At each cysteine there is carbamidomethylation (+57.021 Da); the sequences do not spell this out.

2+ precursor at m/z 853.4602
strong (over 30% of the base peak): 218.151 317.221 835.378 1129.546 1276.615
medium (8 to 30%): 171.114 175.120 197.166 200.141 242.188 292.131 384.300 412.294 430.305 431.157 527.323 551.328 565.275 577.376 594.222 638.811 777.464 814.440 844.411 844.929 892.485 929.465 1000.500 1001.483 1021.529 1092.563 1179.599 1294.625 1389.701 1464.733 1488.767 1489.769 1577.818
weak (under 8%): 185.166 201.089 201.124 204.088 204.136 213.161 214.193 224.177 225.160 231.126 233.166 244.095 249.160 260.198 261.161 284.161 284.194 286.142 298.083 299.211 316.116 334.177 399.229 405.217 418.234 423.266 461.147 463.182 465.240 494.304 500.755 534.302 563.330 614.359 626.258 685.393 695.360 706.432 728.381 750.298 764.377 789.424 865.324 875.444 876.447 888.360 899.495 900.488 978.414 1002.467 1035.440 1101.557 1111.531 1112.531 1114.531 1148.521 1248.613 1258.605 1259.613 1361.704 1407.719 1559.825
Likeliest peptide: KLGLDSAEDAEFIVAK, firm, 99%
Elemental formula: C76H124N18O26
Monoisotopic mass: 1704.8934 Da
Mass error: +7.3 ppm
Share of listed intensity explained: 65%
Bonds covered: 14 of 15
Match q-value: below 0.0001
Protein match: PCI domain-containing protein (101746211, A0A8R2AR52)
Residues: 385-400
Species: Bombyx mori
Observed mass: 1704.906 Da
Identified fragments: y2 (218.151), b12 (1276.615), b11 (1129.546), y3 (317.221), b13 (1389.701), y14 (1464.733), y11 (1179.599), y12 (1294.625), b5 (527.323), b9 (929.465), b10 (1000.500), y4 (430.305), y2-18 (200.141), b11^2+ (565.275), b2 (242.188), y5 (577.376), a4 (384.300), b14 isotope (1489.769), b14 (1488.767), y7 (777.464), y9 (1021.529), y15 (1577.818), y10 (1092.563), y8 (892.485), b12^2+ (638.811), b4 (412.294), internal LG (171.114), b8 (814.440), internal FI (261.161), a12 (1248.613), b2-18 (224.177), b7 (685.393), b10^2+ (500.755), internal FI-28 (233.166), internal IV (213.161), b12-18 isotope (1259.613), y2-17 (201.124), b12-18 (1258.605), b3 (299.211), internal IV-28 (185.166), b11-18 isotope (1112.531), a13 (1361.704), internal AE (201.089), a2 (214.193), b2-17 (225.160), internal AED (316.116), internal LGLD (399.229), internal GLD (286.142), b6 (614.359), b11-18 (1111.531), y13 (1407.719), a11 (1101.557), b13^2+ (695.360), b9^2+ (465.240)

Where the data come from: Species sampled: Bombyx mori. Sample conditions: material: whole animal; time: egg, freshly laid (white); stage: egg. Digestion enzyme: trypsin. Which instrument and fragmentation? Orbitrap Exploris 480 and HCD.